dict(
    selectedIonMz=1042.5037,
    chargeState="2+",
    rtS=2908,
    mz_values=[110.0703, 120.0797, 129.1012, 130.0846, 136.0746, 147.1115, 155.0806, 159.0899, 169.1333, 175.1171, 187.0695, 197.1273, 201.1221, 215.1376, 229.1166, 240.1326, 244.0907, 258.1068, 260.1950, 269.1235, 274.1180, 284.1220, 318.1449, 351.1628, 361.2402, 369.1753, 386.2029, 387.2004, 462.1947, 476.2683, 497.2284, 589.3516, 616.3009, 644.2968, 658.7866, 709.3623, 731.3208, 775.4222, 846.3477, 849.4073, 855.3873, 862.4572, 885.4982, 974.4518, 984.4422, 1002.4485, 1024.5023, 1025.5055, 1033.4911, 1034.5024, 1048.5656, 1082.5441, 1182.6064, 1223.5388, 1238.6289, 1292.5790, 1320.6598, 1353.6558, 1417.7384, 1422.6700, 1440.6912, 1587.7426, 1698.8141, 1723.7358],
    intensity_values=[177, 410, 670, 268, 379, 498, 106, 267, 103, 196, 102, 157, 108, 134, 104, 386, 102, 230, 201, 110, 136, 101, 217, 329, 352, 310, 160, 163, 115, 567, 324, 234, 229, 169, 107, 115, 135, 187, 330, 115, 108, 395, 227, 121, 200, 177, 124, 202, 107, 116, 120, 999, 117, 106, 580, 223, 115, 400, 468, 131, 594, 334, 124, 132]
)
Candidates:
1) [Gln->pyro-Glu]-QKEQFSDGVGYSWIDTLK (firm)
Modified residues: cyclisation to pyroglutamate on the N-terminus
Formula: C95H138N22O31
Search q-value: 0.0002
Neutral mass: 2082.993 Da
Peak annotations:
m/z 1082.5441: y9
m/z 129.1012: y1-H2O
m/z 1440.6912: y13
m/z 1238.6289: y11
m/z 476.2683: y4
m/z 147.1115: y1
m/z 120.0797: F immonium
m/z 1353.6558: y12
m/z 862.4572: y7
m/z 240.1326: b2
m/z 136.0746: Y immonium
m/z 361.2402: y3
m/z 1587.7426: y14
m/z 846.3477: b7
m/z 351.1628: b3-H2O
m/z 497.2284: b4
m/z 369.1753: b3
m/z 130.0846: y1-NH3
m/z 159.0899: W immonium
m/z 589.3516: y5
m/z 258.1068: internal EQ
m/z 616.3009: a5
m/z 1025.5055: y8
m/z 260.1950: y2
m/z 984.4422: b9-H2O
m/z 775.4222: y6
m/z 1002.4485: b9
m/z 644.2968: b5
m/z 387.2004: internal SWI
m/z 386.2029: internal KEQ
m/z 197.1273: internal TL-H2O
m/z 274.1180: internal SW
m/z 731.3208: b6
m/z 215.1376: internal TL
m/z 1723.7358: b15
m/z 1422.6700: y13-H2O
m/z 974.4518: a9
m/z 849.4073: y15-H2O++
m/z 201.1221: internal ID-CO
m/z 1033.4911: parent-H2O++
m/z 229.1166: internal ID

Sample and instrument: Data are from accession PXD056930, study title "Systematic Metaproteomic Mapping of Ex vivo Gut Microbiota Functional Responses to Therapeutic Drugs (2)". The sample: organism: human gut metagenome; material: feces (ex vivo cultured gut microbiota). Enzyme used for proteolysis: trypsin. Recorded with HCD fragmentation (instrument: Orbitrap Exploris 480).